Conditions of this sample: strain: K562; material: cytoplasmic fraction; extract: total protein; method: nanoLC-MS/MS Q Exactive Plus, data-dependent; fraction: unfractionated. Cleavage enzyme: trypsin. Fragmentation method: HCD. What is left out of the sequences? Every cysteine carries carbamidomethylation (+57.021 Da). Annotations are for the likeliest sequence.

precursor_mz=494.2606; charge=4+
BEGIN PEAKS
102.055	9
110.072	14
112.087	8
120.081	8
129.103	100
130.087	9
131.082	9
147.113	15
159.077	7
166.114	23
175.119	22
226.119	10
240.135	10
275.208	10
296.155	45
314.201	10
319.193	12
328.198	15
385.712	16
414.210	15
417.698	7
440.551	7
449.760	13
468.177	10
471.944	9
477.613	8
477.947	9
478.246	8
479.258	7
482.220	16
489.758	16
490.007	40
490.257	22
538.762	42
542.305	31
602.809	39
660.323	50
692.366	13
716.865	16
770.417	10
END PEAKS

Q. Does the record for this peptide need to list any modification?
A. No, there is none to report.

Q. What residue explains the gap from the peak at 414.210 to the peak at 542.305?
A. That is a gap of 128.095, so it matches lysine (K) (residue mass 128.095).

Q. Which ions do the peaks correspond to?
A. 102.055 [imm(E)], 112.087 [imm(R-NH3)], 166.114 [y2²⁺], 175.119 [y1], 296.155 [y4²⁺], 319.193 [b5-H2O²⁺], 328.198 [b5²⁺], 385.712 [b6²⁺], 414.210 [b3], 417.698 [y6²⁺], 440.551 [y10³⁺], 449.760 [b7²⁺], 478.246 [y11³⁺], 482.220 [y7²⁺], 489.758 [p-H2O⁴⁺], 490.007 [p-NH3⁴⁺], 490.257 [p-NH3⁴⁺ isotope], 538.762 [y8²⁺], 542.305 [b4], 602.809 [y9²⁺], 660.323 [y10²⁺], 692.366 [b11²⁺], 716.865 [y11²⁺], 770.417 [b6]

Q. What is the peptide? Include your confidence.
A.
  RQEKIDKLEQDMERR - 0.99